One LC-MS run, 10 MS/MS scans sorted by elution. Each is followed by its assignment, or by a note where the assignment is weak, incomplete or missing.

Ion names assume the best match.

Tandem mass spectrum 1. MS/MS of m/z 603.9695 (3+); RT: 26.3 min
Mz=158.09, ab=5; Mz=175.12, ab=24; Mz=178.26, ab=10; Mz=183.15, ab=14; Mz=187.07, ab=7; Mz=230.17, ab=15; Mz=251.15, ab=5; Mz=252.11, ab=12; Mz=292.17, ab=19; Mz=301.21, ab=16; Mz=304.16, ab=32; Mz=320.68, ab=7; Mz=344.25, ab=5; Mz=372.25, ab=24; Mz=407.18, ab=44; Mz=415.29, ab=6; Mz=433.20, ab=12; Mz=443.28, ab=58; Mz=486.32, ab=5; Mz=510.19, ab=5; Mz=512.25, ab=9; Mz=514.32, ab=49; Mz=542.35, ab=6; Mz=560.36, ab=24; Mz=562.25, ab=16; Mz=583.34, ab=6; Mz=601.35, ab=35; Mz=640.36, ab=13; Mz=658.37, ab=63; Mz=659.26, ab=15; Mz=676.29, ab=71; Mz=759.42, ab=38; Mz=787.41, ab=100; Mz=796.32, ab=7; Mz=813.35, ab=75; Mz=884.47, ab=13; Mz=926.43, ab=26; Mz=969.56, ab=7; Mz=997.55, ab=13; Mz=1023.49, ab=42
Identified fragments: 175.12: y1 +R; 304.16: y2 +E; 433.20: y3 +E; 562.25: y4 +E; 676.29: y5 +N; 813.35: y6 +H; 407.18: y6(2+); 926.43: y7 +L; 1023.49: y8 +P; 512.25: y8(2+); 301.21: b1 +(+229.16)-A; 372.25: b2 +A; 443.28: b3 +A; 514.32: b4 +A; 601.35: b5 +S; 658.37: b6 +G; 787.41: b7 +E; 884.47: b8 +P; 997.55: b9 +L; 158.09: y1-NH3; 659.26: y5-NH3; 796.32: y6-NH3; 583.34: b5-H2O; 640.36: b6-H2O; 344.25: a2; 415.29: a3; 486.32: a4; 759.42: a7; 969.56: a9; 187.07: internal GE; 251.15: internal LH; 252.11: internal HN; 510.19: internal HNEE; 230.17: whole tag
Proposed sequence: (+229.16)-AAAASGEPLHNEEER 99%
Precursor mass error: +0.6 ppm

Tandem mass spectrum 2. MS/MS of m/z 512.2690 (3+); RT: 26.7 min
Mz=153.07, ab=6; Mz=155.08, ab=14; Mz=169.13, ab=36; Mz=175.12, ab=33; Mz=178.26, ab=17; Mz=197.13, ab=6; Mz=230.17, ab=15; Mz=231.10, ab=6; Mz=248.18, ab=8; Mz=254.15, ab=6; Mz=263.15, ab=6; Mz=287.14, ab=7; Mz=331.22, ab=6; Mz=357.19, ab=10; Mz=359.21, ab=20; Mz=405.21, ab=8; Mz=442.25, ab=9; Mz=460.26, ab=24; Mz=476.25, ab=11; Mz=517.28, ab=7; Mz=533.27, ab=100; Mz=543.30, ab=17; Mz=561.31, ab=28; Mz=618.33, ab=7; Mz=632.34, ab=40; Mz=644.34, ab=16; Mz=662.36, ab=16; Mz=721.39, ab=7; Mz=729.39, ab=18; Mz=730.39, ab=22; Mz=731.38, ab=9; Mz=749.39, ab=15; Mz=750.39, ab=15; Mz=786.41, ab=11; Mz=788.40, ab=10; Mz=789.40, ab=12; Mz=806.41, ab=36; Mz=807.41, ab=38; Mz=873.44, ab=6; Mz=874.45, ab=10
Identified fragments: 175.12: y1 +R; 405.21: y3 +TE; 476.25: y4 +A; 533.27: y5 +G; 632.34: y6 +V; 729.39: y7 +P; 786.41: y8 +G; 873.44: y9 +S; 359.21: b1 +(+229.16)-E; 460.26: b2 +T; 561.31: b3 +T; 662.36: b4 +T; 749.39: b5 +S; 806.41: b6 +G; 287.14: y2-NH3; 442.25: b2-H2O; 543.30: b3-H2O; 644.34: b4-H2O; 731.38: b5-H2O; 788.40: b6-H2O; 331.22: a1; 721.39: a5; 155.08: internal GP; 169.13: internal PV-CO; 197.13: internal PV; 231.10: internal TE; 254.15: internal GPV; 230.17: whole tag
Proposed sequence: (+229.16)-ETTTSGPVGATER 99%
Precursor mass error: +0.9 ppm

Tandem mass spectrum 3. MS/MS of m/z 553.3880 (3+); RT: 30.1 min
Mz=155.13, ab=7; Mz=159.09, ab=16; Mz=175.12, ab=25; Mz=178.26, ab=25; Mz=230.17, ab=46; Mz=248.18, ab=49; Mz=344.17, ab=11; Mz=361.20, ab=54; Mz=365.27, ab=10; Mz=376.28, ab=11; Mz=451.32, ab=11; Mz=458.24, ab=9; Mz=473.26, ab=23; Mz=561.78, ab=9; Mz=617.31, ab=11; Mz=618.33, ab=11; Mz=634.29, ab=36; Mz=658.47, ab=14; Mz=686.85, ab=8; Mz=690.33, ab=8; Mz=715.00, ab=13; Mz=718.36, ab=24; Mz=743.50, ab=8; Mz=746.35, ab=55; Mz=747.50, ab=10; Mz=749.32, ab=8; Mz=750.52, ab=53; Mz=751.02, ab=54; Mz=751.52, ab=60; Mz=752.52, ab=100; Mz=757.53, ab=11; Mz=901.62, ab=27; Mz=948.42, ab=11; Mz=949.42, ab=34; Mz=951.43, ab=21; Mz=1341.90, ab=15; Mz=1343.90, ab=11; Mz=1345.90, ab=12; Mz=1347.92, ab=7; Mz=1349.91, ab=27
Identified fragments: 376.28: y1 +K(+229.16); 901.62: y4 +PAK(+229.16); 451.32: y4(2+); 658.47: b2 +(+229.16)-AK(+229.16); 757.53: b3 +V; 230.17: whole tag
Proposed sequence: (+229.16)-AK(+229.16)VPAK(+229.16)K(+229.16) 70% / (+229.16)-AK(+229.16)VAK(+229.16)PK(+229.16) 15% / another sequence or form 15%
Likely interfering peptide: (+229.16)-QDSGEWR, charge 2, m/z 553.78; its peaks: 175.12: y1; 361.20: y2; 473.26: b2; 617.31: b4; 634.29: y5; 746.35: b5; 749.32: y6

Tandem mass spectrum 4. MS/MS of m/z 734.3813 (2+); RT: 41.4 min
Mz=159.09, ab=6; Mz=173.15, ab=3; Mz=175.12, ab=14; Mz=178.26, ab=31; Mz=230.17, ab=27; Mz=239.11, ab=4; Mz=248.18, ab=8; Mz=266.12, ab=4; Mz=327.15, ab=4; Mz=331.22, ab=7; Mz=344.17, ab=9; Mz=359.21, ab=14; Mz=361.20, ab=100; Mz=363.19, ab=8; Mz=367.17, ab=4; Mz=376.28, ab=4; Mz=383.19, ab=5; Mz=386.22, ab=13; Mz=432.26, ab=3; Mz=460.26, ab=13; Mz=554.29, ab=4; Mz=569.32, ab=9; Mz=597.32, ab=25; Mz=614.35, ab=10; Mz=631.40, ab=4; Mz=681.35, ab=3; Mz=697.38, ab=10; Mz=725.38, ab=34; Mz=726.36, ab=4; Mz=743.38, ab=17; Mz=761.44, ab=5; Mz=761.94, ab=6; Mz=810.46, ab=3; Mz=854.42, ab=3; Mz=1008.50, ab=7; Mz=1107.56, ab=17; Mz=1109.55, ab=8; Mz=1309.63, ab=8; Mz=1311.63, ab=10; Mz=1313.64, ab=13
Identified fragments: 175.12: y1 +R; 361.20: y2 +W; 743.38: y6; 1008.50: y8 +HQ; 1109.55: y9 +T; 359.21: b1 +(+229.16)-E; 460.26: b2 +T; 597.32: b3 +H; 725.38: b4 +Q; 1107.56: b8; 554.29: b8(2+); 344.17: y2-NH3; 726.36: y6-NH3; 363.19: y6-H2O(2+); 854.42: y7-NH3; 331.22: a1; 432.26: a2; 569.32: a3; 697.38: a4; 239.11: internal TH; 266.12: internal HQ; 367.17: internal THQ; 383.19: internal PLGD; 159.09: W immonium; 230.17: whole tag
Proposed sequence: (+229.16)-ETHQPLGDWR 99%
Precursor mass error: +0.8 ppm

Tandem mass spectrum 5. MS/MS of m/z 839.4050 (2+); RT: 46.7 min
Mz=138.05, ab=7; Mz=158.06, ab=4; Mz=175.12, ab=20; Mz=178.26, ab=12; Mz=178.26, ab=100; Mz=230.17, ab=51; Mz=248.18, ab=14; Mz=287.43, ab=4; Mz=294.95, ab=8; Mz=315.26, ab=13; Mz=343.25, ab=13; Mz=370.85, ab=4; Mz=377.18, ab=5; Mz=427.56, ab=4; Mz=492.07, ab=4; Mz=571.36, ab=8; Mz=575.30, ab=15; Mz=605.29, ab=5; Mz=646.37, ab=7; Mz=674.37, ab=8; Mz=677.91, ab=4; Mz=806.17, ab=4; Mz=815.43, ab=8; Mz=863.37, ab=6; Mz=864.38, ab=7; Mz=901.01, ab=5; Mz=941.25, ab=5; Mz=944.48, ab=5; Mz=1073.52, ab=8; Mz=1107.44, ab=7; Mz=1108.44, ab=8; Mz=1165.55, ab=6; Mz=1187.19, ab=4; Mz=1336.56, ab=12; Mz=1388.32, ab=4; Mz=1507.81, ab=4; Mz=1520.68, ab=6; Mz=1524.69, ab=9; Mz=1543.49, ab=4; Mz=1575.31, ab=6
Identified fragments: 175.12: y1 +R; 377.18: y3 +SD; 605.29: y5 +VE; 863.37: y7 +EE; 1107.44: y9 +ED; 343.25: b1 +(+229.16)-I; 571.36: b3 +ID; 815.43: b5 +ED; 944.48: b6 +E; 1073.52: b7 +E; 315.26: a1; 230.17: whole tag; 1108.44: y9 isotope
Proposed sequence: (+229.16)-IIDEDEEVESDR 99%
Precursor mass error: +0.6 ppm

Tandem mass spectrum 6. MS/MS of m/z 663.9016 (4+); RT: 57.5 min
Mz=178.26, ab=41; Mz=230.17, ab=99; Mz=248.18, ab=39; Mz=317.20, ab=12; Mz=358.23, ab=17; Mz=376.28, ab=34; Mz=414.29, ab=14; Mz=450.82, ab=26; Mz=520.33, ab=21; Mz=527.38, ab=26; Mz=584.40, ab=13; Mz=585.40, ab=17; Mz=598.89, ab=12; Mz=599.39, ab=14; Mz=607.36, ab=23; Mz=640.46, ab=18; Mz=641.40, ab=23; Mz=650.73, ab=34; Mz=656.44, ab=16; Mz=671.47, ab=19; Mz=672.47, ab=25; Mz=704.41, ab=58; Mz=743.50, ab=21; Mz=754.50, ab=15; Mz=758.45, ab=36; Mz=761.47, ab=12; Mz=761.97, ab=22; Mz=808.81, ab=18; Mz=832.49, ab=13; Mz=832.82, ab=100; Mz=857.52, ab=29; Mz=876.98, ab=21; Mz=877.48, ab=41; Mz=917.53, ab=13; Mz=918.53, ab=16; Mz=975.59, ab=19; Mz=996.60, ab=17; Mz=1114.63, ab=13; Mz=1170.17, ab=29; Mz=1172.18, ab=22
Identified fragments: 376.28: y1 +K(+229.16); 520.33: y3 +GS; 607.36: y4 +S; 704.41: y5 +P; 1114.63: y9; 876.98: y14(2+); 317.20: b1 +(+229.16)-S; 450.82: b4(2+) +ILK(+229.16); 598.89: b7(2+) +PQA; 761.47: b9-NH3(2+); 230.17: whole tag; 599.39: b7(2+) isotope; 761.97: b9-NH3(2+) isotope; 877.48: y14(2+) isotope
Proposed sequence: (+229.16)-SILK(+229.16)PQAWRPLAEPSGSK(+229.16) 90%
Precursor mass error: +1.6 ppm

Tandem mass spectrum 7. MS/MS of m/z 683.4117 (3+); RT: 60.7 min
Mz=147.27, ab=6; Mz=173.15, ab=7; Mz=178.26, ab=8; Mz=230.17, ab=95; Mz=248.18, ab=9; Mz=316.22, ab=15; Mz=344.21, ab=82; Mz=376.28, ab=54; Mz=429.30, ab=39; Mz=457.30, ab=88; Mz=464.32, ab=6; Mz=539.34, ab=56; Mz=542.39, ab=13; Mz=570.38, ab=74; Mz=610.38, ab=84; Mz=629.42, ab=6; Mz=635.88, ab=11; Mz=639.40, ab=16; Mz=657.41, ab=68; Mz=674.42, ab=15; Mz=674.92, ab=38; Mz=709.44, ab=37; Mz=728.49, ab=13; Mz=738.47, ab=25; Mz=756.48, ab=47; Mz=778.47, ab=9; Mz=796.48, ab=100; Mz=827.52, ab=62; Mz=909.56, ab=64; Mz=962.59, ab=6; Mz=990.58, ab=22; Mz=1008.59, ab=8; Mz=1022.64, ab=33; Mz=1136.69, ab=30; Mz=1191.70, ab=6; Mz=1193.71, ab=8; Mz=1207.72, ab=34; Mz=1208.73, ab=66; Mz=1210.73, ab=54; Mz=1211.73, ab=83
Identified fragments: 376.28: y1 +K(+229.16); 778.47: y5; 464.32: b4(2+); 635.88: b7(2+) +PMD; 629.42: y4-H2O; 230.17: whole tag
Proposed sequence: (+229.16)-IIK(+229.16)NPMDMGTIK(+229.16) 90%
Precursor mass error: -0.5 ppm

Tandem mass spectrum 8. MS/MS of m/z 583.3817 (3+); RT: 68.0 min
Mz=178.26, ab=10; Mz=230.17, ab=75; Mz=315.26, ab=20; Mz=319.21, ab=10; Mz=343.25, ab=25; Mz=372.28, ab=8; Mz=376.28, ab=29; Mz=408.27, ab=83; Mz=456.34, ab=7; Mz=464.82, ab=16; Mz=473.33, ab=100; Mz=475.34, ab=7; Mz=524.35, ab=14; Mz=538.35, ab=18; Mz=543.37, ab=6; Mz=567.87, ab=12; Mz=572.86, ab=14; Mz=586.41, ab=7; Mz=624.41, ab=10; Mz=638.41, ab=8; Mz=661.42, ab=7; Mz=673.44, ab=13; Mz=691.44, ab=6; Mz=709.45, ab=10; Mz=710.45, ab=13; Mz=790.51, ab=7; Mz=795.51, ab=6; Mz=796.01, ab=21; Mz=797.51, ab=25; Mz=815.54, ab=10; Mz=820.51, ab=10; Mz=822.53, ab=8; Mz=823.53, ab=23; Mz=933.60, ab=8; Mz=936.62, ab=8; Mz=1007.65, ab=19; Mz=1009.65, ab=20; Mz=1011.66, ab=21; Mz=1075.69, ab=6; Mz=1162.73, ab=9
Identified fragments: 376.28: y1 +K(+229.16); 473.33: y2 +P; 586.41: y3 +L; 673.44: y4 +S; 820.51: y5 +F; 933.60: y6 +L; 343.25: b1 +(+229.16)-I; 815.54: b3 +K(+229.16)D; 408.27: b3(2+); 464.82: b4(2+) +L; 1075.69: b5 +F; 538.35: b5(2+); 1162.73: b6 +S; 638.41: b7(2+) +L; 572.86: b6-H2O(2+); 315.26: a1; 230.17: whole tag
Proposed sequence: (+229.16)-IK(+229.16)DLFSLPK(+229.16) 99%
Precursor mass error: +0.9 ppm

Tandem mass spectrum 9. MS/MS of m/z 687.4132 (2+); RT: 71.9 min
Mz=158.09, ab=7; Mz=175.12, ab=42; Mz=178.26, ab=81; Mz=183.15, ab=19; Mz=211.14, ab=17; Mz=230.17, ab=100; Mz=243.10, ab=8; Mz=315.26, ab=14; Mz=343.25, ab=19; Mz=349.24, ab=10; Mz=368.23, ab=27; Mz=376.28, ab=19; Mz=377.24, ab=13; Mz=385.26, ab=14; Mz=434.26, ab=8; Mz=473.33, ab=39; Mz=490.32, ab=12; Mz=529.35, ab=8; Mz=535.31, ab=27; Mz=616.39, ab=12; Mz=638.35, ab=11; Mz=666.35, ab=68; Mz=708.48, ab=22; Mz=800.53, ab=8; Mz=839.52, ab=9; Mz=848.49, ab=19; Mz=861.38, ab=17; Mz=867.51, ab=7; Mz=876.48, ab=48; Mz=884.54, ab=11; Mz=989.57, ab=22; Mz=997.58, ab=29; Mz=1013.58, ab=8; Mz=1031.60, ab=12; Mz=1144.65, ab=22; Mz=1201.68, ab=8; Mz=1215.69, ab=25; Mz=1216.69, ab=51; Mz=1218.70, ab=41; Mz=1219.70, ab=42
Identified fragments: 175.12: y1 +R; 385.26: y3 +PI; 708.48: y6 +PLL; 839.52: y7 +M; 997.58: y9 +GT; 377.24: b1 +(+229.16)-F; 434.26: b2 +G; 535.31: b3 +T; 666.35: b4 +M; 876.48: b6 +PL; 989.57: b7 +L; 158.09: y1-NH3; 368.23: y3-NH3; 349.24: a1; 638.35: a4; 848.49: a6; 230.17: whole tag
Proposed sequence: (+229.16)-FGTMPLLPIR 99%
Precursor mass error: +1.1 ppm

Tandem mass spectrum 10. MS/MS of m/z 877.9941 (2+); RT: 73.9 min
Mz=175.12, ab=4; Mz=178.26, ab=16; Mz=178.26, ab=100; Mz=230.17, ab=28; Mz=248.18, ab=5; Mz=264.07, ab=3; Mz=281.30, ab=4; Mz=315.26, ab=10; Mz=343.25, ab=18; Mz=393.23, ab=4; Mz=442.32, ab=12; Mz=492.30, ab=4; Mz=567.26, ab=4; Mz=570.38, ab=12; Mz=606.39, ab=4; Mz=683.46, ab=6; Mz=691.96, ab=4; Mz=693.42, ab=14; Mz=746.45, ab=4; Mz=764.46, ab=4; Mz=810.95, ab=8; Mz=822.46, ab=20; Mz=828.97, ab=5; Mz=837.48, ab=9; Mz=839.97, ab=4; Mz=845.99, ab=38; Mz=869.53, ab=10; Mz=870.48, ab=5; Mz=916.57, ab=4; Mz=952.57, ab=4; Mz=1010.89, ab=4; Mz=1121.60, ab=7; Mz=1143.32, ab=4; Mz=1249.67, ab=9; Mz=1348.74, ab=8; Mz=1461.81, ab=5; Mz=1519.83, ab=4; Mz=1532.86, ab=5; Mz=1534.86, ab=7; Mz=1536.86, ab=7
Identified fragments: 175.12: y1 +R; 343.25: b1 +(+229.16)-L; 442.32: b2 +V; 570.38: b3 +Q; 683.46: b4 +L; 869.53: b6 +AD; 822.46: y7-CH4SO; 1121.60: y10-CH4SO; 1249.67: y11-CH4SO; 1348.74: y12-CH4SO; 952.57: b7-CH4SO; 315.26: a1; 845.99: p-CH4SO(2+); 230.17: whole tag
Proposed sequence: (+229.16)-LVQLADM(+15.99)LLNHSR 99%
Precursor mass error: +1.4 ppm

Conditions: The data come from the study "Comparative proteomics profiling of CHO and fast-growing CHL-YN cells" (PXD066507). The sample was sourced from Cricetulus griseus. Sample conditions: tmt channels: CHO-K1-IgG cells, CHL-YN-IgG cells, lung tissue (triplicates); fraction: 23. Proteins were subjected to digestion with trypsin. For these measurements the instrument was Orbitrap Fusion Lumos and fragmentation was done by HCD.